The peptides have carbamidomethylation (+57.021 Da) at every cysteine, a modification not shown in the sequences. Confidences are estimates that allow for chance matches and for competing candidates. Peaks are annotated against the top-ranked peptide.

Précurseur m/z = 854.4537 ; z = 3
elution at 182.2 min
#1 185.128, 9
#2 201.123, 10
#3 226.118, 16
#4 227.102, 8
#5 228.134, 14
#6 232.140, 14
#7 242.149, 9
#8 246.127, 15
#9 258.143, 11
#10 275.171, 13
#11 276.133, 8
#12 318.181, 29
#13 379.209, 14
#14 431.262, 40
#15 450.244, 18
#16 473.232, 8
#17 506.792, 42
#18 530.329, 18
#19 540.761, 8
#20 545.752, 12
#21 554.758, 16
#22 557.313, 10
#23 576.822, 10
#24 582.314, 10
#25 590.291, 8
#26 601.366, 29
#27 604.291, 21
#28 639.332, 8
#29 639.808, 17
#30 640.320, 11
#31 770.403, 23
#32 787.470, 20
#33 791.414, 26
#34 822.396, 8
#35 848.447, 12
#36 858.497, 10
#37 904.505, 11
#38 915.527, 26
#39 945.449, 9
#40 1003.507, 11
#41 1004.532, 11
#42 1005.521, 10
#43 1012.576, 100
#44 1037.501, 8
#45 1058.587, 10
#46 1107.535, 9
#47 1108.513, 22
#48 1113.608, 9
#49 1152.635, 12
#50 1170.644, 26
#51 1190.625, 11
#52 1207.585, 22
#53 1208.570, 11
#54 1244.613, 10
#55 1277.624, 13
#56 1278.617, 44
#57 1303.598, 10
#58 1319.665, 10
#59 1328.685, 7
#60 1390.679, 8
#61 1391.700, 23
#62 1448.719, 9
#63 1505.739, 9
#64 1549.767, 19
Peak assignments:
275.171 y_2 +QK
431.262 y_4 +GV
530.329 y_5 +V
601.366 y_6 +A
787.470 y_8 +SV
858.497 y_9 +A
915.527 y_10 +G
1012.576 y_11 +P
506.792 y_11++
557.313 y_12++ +T
1170.644 y_13 +G
1058.587 y_21++
945.449 b_8
473.232 b_8++
1108.513 b_9 +Y
554.758 b_9++
1207.585 b_10 +V
604.291 b_10++
1278.617 b_11 +A
639.808 b_11++
1391.700 b_12 +L
1448.719 b_13 +G
1549.767 b_14 +T
258.143 y_2-NH3
1152.635 y_13-H2O
576.822 y_13-H2O++
545.752 b_9-H2O++
246.127 a_2
848.447 p-H2O+++
185.128 internal AL
226.118 internal PGA
228.134 internal VQ
242.149 internal ALG
Best candidate: CLN(deam)GLRETYVALGTPGASVAVGVQK, 95%
Elemental formula: C111H185N31O36S | Theoretical neutral mass: 2560.3319 Da | Precursor error: +2.9 ppm | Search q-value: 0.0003 | Observed mass: 2560.339 Da | Order not fixed by the main ion series: C1-G4, L5-T8, S18-V19, G22-V23, Q24-K25

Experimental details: Experimental condition: organism: cyanobacterial consortium (Candidatus Phormidium alkaliphilum with heterotrophic bacteria); material: cell pellet; treatment: 13C-bicarbonate (2% 13C); setting: stirred photobioreactor, 16:8 h light:dark. Proteins were subjected to digestion with trypsin. Instrument = Q Exactive; fragmentation = HCD.